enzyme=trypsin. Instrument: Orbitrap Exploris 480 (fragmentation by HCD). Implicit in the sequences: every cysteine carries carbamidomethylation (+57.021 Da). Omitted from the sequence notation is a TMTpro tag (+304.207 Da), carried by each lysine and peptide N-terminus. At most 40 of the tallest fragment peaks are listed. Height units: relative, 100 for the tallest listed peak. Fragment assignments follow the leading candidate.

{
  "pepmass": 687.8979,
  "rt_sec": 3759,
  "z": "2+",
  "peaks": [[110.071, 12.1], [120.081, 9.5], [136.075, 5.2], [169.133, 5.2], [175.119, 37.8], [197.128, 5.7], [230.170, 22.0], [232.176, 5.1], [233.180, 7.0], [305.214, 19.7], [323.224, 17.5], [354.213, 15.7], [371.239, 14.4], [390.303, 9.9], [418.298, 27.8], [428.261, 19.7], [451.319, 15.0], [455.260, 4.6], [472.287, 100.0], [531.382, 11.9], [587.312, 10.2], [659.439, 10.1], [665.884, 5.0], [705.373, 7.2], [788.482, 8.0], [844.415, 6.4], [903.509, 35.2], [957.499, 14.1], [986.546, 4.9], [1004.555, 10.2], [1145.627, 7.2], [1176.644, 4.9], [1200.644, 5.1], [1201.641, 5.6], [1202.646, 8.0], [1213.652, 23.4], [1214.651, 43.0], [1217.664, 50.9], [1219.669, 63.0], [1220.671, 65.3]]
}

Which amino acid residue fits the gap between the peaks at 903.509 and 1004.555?
A residue mass of 101.048, that of threonine (T), matches the observed gap of 101.046.

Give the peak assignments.
y4+	472.287
y1+	175.119
b5+	903.509
b1+	418.298
tag ion	305.214
y3-NH3+	354.213
y3+	371.239
y8+	957.499
b2+	531.382
y5+	587.312
b6+	1004.555
b3+	659.439
a1+	390.303
b4+	788.482
y7+	844.415
int PV	197.128
int PV-CO	169.133
b6-H2O+	986.546
y4-NH3+	455.260

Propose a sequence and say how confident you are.
1. LLQEDTPVR 99%